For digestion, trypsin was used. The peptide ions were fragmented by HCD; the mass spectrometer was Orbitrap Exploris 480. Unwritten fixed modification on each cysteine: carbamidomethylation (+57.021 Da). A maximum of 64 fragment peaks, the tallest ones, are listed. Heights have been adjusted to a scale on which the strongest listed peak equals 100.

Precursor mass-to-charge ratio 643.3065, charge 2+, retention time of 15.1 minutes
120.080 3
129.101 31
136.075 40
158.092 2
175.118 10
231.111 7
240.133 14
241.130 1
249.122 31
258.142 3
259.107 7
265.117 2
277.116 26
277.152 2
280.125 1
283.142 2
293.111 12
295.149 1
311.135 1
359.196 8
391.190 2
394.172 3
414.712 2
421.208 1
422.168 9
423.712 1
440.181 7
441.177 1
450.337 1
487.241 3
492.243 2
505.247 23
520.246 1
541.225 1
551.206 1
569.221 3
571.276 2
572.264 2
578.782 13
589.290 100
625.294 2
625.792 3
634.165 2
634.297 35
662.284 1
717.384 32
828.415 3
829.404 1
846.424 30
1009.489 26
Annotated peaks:
y5 589.290
Imm-Y 136.075
precursor-H2O++ 634.297
y6 717.384
a2 249.122
y7 846.424
b2 277.116
y8 1009.489
y8++ 505.247
internal-EK-H2O 240.133
y9++ 578.782
internal-YE 293.111
y1 175.118
b3-H2O 422.168
y6++ 359.196
b2-H2O 259.107
b3 440.181
internal-EK 258.142
b4 569.221
Imm-F 120.080
y7-H2O 828.415
internal-FY-CO 283.142
internal-YE-CO 265.117
y5-H2O 571.276
y5-NH3 572.264
y4 492.243
y1-NH3 158.092
y3 391.190
y7-H2O++ 414.712
y5++ 295.149
internal-YEK 421.208
a4 541.225
y7++ 423.712
y7-NH3 829.404
b4-H2O 551.206
internal-FY 311.135
Match: EFYEKPTSER - confident
Mods: none
Molecular formula: C57H84N14O20
Calculated mass: 1284.5986 Da
Precursor error: -0.1 ppm
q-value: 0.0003
Neutral mass: 1284.598 Da